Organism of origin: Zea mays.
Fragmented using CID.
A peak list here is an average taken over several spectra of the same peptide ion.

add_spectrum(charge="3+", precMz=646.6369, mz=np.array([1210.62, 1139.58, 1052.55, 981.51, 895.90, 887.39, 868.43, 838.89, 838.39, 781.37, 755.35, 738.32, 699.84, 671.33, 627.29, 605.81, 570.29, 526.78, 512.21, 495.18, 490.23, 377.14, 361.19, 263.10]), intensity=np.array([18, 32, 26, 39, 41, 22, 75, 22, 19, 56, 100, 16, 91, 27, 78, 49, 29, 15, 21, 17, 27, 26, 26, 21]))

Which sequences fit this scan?
FN(deam)NYGMASALIQHEWR 90%; or FNN(deam)YGMASALIQHEWR 10%
Same sequence; the site is what is uncertain.

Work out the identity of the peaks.
y2+ 361.19; y3+ 490.23; y4+ 627.29; y5+ 755.35; y6+ 868.43; y7+ 981.51; y8+ 1052.55; y8++ 526.78; y9+ 1139.58; y9++ 570.29; y10+ 1210.62; y10++ 605.81; y11++ 671.33; y12++ 699.84; y13++ 781.37; y14++ 838.39; y15++ 895.90; b2+ 263.10; b3+ 377.14; y5-NH3+ 738.32; y15-NH3++ 887.39; y14++ isotope 838.89

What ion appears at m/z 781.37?
The peak at m/z 781.37 is y13++: the last 13 residues (YGMASALIQHEWR), charge 2+.

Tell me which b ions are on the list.
b2 and b3.

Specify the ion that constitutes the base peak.
Peak at m/z 755.35, assigned y5+: the last 5 residues (QHEWR), charge 1+.

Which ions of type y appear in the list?
y2, y3, y4, y5, y6, y7, y8, y9, y10, y11, y12, y13, y14 and y15.